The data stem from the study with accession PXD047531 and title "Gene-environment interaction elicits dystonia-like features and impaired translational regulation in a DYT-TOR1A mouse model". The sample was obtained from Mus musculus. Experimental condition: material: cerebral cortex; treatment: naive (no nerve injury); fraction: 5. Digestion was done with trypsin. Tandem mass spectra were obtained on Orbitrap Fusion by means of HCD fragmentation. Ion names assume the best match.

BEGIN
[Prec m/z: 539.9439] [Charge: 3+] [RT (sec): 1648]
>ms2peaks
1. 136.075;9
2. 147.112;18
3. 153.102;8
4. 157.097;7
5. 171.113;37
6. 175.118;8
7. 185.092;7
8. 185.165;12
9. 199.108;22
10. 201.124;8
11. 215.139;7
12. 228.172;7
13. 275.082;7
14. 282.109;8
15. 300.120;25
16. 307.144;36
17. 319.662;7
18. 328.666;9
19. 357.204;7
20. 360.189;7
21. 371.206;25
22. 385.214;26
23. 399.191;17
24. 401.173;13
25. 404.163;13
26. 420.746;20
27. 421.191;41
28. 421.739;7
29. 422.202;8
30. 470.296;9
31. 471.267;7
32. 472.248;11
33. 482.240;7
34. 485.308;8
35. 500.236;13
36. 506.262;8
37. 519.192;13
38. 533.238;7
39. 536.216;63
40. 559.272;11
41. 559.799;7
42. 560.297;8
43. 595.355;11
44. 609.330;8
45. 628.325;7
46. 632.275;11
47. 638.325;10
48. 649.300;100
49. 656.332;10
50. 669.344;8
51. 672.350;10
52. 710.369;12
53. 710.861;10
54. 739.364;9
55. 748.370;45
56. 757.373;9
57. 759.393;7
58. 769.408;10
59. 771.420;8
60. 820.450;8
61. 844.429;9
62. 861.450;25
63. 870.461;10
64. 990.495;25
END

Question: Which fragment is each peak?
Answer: 147.112 = y1 +K | 307.144 = y2 +C(+57.02) | 421.191 = y3 +N | 536.216 = y4 +D | 649.300 = y5 +L | 748.370 = y6 +V | 861.450 = y7 +L | 990.495 = y8 +E | 559.799 = y9(2+) +K | 609.330 = y10(2+) +V | 710.369 = y12(2+) +SD | 506.262 = y13(3+) +P | 199.108 = b2 +TP | 401.173 = b4 +SD | 500.236 = b5 +V | 628.325 = b6 +K | 757.373 = b7 +E | 870.461 = b8 +L | 404.163 = y3-NH3 | 519.192 = y4-NH3 | 632.275 = y5-NH3 | 844.429 = y7-NH3 | 739.364 = b7-H2O | 171.113 = a2 | 157.097 = internal PS-CO | 185.092 = internal PS | 228.172 = internal VK | 275.082 = internal NC(+57.02) | 282.109 = internal PSD-H2O | 300.120 = internal PSD | 399.191 = internal PSDV | 470.296 = internal VKEL | 656.332 = internal PSDVKE | 560.297 = y9(2+) 13C

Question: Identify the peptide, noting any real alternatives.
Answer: {"TPSDVKELVLDNC(+57.02)K": "very strong, 99%"}